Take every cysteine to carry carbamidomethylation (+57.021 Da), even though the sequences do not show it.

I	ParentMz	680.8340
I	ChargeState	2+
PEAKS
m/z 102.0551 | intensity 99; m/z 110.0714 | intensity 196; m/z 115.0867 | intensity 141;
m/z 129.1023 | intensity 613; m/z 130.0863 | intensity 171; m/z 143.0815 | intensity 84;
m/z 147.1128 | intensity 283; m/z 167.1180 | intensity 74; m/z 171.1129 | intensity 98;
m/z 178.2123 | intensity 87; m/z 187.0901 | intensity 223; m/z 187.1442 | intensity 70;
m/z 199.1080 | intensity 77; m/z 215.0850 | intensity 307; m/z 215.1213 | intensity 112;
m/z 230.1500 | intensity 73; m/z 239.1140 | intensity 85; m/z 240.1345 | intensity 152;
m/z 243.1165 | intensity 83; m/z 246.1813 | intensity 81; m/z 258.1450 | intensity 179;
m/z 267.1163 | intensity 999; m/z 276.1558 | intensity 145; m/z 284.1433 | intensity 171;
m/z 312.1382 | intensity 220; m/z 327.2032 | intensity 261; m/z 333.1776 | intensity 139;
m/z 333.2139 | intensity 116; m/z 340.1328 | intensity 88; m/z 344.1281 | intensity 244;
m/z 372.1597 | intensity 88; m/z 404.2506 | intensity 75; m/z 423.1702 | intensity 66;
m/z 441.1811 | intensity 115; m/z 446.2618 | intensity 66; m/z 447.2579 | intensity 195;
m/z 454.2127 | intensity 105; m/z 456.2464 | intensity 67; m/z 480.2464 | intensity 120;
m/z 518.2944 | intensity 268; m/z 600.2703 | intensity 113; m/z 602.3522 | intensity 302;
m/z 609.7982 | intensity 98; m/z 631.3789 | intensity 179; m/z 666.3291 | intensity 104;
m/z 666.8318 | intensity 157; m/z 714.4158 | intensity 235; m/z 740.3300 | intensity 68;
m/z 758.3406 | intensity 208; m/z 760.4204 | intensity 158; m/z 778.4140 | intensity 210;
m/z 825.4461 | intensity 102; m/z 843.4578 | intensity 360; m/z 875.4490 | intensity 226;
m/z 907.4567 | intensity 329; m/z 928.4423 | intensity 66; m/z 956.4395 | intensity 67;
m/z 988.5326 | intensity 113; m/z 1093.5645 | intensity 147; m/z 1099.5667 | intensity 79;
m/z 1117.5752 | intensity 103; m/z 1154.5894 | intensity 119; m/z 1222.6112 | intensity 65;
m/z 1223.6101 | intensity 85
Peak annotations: y1-H2O (129.1023), y1 (147.1128), y4 (518.2944), y7 (875.4490), y5 (631.3789), y2-H2O (258.1450), y1-NH3 (130.0863), y6 (760.4204), y2 (276.1558), y8 (988.5326), imm. E (102.0551), y3 (404.2506)
Candidate: QEDIN[+0.9840]EINKEK, probability 0.98
Modified residues: deamidation on N5; Theoretical neutral mass: 1359.6518 Da; Error: +1.2 ppm; Matched intensity: 24%; Backbone bonds with an ion: 8 of 10; Measured neutral mass: 1359.653 Da

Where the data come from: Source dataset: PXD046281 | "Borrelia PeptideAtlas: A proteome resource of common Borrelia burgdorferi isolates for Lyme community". organism=Borreliella burgdorferi. Experimental condition: run type: fraction series; strain: B31-5A4; extract: total proteome, high pH reversed-phase fractionation; fraction: fraction 11.